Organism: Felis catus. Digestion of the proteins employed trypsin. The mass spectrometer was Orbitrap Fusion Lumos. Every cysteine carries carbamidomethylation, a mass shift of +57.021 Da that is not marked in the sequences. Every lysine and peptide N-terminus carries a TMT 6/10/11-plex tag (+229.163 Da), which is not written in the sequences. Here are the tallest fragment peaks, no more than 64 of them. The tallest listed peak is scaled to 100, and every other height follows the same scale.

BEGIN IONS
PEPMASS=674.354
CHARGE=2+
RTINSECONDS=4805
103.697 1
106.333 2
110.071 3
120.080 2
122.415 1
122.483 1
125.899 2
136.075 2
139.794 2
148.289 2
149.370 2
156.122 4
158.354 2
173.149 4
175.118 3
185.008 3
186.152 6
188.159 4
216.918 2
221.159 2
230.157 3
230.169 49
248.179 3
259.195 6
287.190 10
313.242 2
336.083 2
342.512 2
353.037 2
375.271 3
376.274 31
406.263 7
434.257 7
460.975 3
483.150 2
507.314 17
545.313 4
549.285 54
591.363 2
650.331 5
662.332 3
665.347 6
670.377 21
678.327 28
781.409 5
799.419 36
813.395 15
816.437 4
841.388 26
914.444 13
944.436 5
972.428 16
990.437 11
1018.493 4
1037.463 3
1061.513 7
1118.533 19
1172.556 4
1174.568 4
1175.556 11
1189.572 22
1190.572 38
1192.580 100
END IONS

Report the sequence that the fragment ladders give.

Precursor: m/z 674.354; charge: 2+; neutral mass: 1346.693 Da.

Series: y; read from: C-terminus; start: water plus a proton (19.018):
y1 376.274: +357.256 = K(+229.16)
y2 507.314: +131.040 = M
y3 670.377: +163.063 = Y
y4 799.419: +129.042 = E
y5 914.444: +115.025 = D
y6 1061.513: +147.069 = F
What is left from the last y ion to MH+: 286.19 = G with the terminal +229.16

We read the b series from the N-terminus, starting from a proton (1.007):
b1 287.190: +286.183 = G with the terminal +229.16
b2 434.257: +147.067 = F
b3 549.285: +115.028 = D
b4 678.327: +129.042 = E
b5 841.388: +163.061 = Y
b6 972.428: +131.040 = M
From the last b ion to the whole peptide (MH+ - H2O): 357.26 = K(+229.16)

Record: peptide GFDEYMK, matched; mass 1346.695 Da, calculated.

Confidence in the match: firm
Ions assigned: y1 (376.27), y2 (507.31), y3 (670.38), y4 (799.42), y5 (914.44), y6 (1061.51), b1 (287.19), b2 (434.26), b3 (549.29), b4 (678.33), b5 (841.39), b6 (972.43), y4-H2O (781.41), a1 (259.20), a2 (406.26), a4 (650.33), a5 (813.40), a6 (944.44), parent-H2O(2+) (665.35), imm F (120.08), imm Y (136.08), whole tag (230.17)